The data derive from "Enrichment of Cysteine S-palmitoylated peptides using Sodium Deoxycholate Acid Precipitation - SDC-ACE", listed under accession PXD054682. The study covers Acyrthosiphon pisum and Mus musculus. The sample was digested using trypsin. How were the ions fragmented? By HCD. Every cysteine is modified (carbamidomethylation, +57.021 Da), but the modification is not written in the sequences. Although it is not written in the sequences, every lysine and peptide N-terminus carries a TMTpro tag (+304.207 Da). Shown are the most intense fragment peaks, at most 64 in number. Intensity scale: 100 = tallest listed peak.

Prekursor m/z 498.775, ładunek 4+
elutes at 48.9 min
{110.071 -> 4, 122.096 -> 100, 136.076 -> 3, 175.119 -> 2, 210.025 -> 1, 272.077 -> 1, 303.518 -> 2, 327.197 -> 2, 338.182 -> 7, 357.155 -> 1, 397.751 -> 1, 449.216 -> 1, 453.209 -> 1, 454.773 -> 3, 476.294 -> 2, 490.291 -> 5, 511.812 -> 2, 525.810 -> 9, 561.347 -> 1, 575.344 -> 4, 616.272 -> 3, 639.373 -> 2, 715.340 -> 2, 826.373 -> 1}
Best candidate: RVPHNAAVQVYDYR
Estimated confidence: 99%
Calculated mass: 1991.0662 Da
Share of listed intensity explained: 32%
Bond coverage: 10 of 13
Protein: Major vault protein (Mvp, Q9EQK5)
Position in protein: 461-474
Ion assignments:
{110.071 -> 4 [Imm-H], 122.096 -> 100 [n/a], 136.076 -> 3 [Imm-Y], 175.119 -> 2 [y(1)+], 210.025 -> 1 [n/a], 272.077 -> 1 [n/a], 303.518 -> 2 [b(5)+++], 327.197 -> 2 [b(6)+++], 338.182 -> 7 [y(2)+], 357.155 -> 1 [n/a], 397.751 -> 1 [b(4)++], 449.216 -> 1 [n/a], 453.209 -> 1 [y(3)+], 454.773 -> 3 [b(5)++], 476.294 -> 2 [n/a], 490.291 -> 5 [b(6)++], 511.812 -> 2 [n/a], 525.810 -> 9 [b(7)++], 561.347 -> 1 [n/a], 575.344 -> 4 [b(8)++], 616.272 -> 3 [y(4)+], 639.373 -> 2 [b(9)++], 715.340 -> 2 [y(5)+], 826.373 -> 1 [y(6)-NH3+]}